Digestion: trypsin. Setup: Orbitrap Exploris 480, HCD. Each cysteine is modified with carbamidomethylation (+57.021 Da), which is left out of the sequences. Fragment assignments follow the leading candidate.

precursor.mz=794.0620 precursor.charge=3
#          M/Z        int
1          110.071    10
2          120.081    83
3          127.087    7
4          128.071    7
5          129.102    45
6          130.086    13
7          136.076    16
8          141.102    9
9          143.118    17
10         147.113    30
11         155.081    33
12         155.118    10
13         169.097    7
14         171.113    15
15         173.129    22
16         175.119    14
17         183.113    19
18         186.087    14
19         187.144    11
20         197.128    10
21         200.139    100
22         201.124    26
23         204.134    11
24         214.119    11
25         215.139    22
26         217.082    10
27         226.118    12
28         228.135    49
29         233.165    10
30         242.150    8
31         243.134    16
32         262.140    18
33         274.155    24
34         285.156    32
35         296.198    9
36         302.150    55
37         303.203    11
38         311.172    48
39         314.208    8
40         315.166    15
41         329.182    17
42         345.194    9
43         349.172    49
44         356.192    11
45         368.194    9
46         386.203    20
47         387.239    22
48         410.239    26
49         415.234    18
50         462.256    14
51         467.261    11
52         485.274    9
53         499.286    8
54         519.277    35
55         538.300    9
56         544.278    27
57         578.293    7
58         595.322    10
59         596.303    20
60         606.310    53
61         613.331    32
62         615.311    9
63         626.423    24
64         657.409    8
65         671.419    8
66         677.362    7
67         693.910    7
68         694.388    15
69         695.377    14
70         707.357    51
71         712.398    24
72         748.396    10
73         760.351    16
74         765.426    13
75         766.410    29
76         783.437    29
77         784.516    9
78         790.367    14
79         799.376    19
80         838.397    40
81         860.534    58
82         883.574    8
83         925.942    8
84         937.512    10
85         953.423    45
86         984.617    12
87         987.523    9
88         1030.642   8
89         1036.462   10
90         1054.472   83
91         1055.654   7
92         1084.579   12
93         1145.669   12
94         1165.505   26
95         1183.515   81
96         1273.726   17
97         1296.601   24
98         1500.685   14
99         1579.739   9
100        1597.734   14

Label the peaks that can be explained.
147.113 y(1) | 262.140 y(2) | 349.172 y(3) | 462.256 y(4) | 519.277 y(5) | 606.310 y(6) | 707.357 y(7) | 838.397 y(8) | 953.423 y(9) | 1054.472 y(10) | 1183.515 y(11) | 1296.601 y(12) | 1500.685 y(14) | 1597.734 y(15) | 799.376 y(15)^2 | 228.135 b(2) | 329.182 b(3) | 613.331 b(6) | 712.398 b(7) | 783.437 b(8) | 937.512 b(10) | 1084.579 b(11) | 129.102 y(1)-18 | 130.086 y(1)-17 | 1036.462 y(10)-18 | 1165.505 y(11)-18 | 1579.739 y(15)-18 | 790.367 y(15)-18^2 | 311.172 b(3)-18 | 410.239 b(4)-18 | 595.322 b(6)-18 | 596.303 b(6)-17 | 694.388 b(7)-18 | 695.377 b(7)-17 | 765.426 b(8)-18 | 766.410 b(8)-17 | 200.139 a(2) | 127.087 internal-PG-28 | 141.102 internal-AP-28 | 143.118 internal-AV-28 | 155.081 internal-PG | 169.097 internal-AP | 171.113 internal-AV | 173.129 internal-TV-28 | 183.113 internal-TV-18 | 186.087 internal-NA | 187.144 internal-IT-28 | 197.128 internal-IT-18 | 201.124 internal-TV | 214.119 internal-VN | 215.139 internal-IT | 217.082 internal-TD | 226.118 internal-APG | 242.150 internal-AVA | 243.134 internal-IE | 285.156 internal-VNA | 296.198 internal-ITV-18 | 302.150 internal-PGF | 314.208 internal-ITV | 315.166 internal-TVN | 356.192 internal-NAVA | 386.203 internal-TVNA | 415.234 internal-PGFI | 544.278 internal-PGFIE | 120.081 imm F

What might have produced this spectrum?
1) NITVNAVAPGFIETDMTSGLSDK (99%)

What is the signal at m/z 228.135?
The ion at m/z 228.135 is b(2), corresponding to the first 2 residues (NI), charge 1+.

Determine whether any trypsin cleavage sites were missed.
Count: 0.

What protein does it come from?
3-oxoacyl-[acyl-carrier-protein] reductase (fabG, A0A857DLU7), residues 176 to 198.

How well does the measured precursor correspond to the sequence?
m/z calculated: 794.0615. Resulting error: +0.6 ppm.